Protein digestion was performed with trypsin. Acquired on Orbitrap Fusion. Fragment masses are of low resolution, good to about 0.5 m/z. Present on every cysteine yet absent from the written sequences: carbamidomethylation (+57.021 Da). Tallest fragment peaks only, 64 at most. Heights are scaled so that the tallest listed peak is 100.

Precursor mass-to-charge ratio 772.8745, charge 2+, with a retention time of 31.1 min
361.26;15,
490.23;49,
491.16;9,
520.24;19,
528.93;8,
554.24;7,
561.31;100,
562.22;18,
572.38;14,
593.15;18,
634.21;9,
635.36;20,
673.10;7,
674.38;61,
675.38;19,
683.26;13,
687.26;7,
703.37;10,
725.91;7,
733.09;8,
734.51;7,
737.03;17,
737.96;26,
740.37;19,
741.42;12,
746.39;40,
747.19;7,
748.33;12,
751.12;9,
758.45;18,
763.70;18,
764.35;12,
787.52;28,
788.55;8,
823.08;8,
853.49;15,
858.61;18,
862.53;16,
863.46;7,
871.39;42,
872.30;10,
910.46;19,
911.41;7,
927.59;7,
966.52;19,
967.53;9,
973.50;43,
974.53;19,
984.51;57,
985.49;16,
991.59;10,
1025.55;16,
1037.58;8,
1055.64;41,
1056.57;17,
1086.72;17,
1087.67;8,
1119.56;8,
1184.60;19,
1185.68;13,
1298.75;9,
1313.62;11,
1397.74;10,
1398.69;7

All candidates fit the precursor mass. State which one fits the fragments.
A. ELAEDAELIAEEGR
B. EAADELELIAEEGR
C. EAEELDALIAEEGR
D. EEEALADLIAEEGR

Answer: C

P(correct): 0.99
Annotated peaks:
361.26: y3
490.23: y4
491.16: y4+i
554.24: b5-18
561.31: y5
562.22: y5+i
572.38: b5
673.10: y12^2
674.38: y6
675.38: y6+i
687.26: b6
740.37: b7-18
758.45: b7
787.52: y7
788.55: y7+i
853.49: b8-18
858.61: y8
871.39: b8
872.30: b8+i
966.52: b9-18
967.53: b9-18+i
973.50: y9
974.53: y9+i
984.51: b9
985.49: b9+i
1037.58: b10-18
1055.64: b10
1056.57: b10+i
1086.72: y10
1087.67: y10+i
1184.60: b11
1185.68: b11+i
1313.62: b12
1397.74: y13-18